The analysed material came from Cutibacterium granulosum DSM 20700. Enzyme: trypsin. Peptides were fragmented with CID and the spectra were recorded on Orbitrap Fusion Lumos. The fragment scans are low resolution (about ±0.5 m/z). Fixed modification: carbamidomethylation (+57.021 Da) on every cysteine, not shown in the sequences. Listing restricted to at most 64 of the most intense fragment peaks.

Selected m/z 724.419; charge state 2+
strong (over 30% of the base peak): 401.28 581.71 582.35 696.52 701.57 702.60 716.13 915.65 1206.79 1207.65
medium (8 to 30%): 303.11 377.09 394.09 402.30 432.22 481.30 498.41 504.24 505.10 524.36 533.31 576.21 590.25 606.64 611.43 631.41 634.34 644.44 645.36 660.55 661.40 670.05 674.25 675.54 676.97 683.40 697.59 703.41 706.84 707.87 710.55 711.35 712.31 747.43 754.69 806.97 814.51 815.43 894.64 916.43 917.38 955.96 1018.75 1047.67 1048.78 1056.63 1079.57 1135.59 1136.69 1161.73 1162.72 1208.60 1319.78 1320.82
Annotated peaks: 401.28 y3, 644.44 y6, 701.57 y7, 814.51 y8, 915.65 y9, 1135.59 y11, 1206.79 y12, 1319.78 y13, 660.55 y13^2, 533.31 b5, 634.34 b6, 747.43 b7, 1047.67 b11, 498.41 y4-H2O, 402.30 y3 iso1, 1048.78 b11 iso1, 1207.65 y12 iso1
Top hit: KLAGYTLGGADLLR
Confidence: secure, 99%
Molecular formula: C65H110N18O19
Explained intensity: 32%
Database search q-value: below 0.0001
Stretches of unproven order: G4-Y5, G9-D11, L12-R14